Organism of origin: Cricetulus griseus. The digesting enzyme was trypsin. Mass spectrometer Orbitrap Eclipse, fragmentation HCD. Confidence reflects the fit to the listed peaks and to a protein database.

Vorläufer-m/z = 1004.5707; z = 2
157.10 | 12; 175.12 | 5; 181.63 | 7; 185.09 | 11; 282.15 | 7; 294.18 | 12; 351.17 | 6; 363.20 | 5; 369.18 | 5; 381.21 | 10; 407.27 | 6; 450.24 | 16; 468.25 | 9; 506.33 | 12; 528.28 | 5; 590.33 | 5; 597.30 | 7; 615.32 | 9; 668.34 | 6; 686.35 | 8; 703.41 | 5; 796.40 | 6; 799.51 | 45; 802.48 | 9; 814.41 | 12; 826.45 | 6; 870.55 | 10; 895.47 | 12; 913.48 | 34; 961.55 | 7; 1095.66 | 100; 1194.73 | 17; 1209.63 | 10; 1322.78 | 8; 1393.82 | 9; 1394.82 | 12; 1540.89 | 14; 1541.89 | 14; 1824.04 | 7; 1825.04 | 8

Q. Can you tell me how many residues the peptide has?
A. 19 residues.

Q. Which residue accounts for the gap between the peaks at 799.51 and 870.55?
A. They sit 71.04 apart, and that matches alanine (A) (residue mass 71.04).

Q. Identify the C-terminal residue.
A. Lysine, K.

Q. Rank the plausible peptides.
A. {"SPPSVFAQVPQAPPVLVFK": "98%"}

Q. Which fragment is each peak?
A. y10 (1095.66); y7 (799.51); b9 (913.48); y11 (1194.73); b5-H2O (450.24); y14 13C (1541.89); y14 (1540.89); b9-H2O (895.47); a2 (157.10); b8 (814.41); y4 (506.33); y13 13C (1394.82); y2 (294.18); b2 (185.09); b12 (1209.63); int. PPSV (381.21); y8 (870.55); b5 (468.25); b6 (615.32); y13 (1393.82); b7 (686.35); y17 13C (1825.04); y12 (1322.78); b6-H2O (597.30); y17 (1824.04); b3 (282.15); b4-H2O (351.17); b8-H2O (796.40); int. PPVL (407.27); b7-H2O (668.34); b4 (369.18); int. PPSVF (528.28); int. PQAPPV (590.33)

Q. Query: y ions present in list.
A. y2, y4, y7, y8, y10, y11, y12, y13, y14 and y17.

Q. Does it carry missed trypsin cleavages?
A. Count: 0.

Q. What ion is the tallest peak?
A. Peak at m/z 1095.66, assigned y10: the last 10 residues (PQAPPVLVFK), charge 1+.

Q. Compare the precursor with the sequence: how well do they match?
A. m/z (calc) = 1004.5669; error = +3.7 ppm.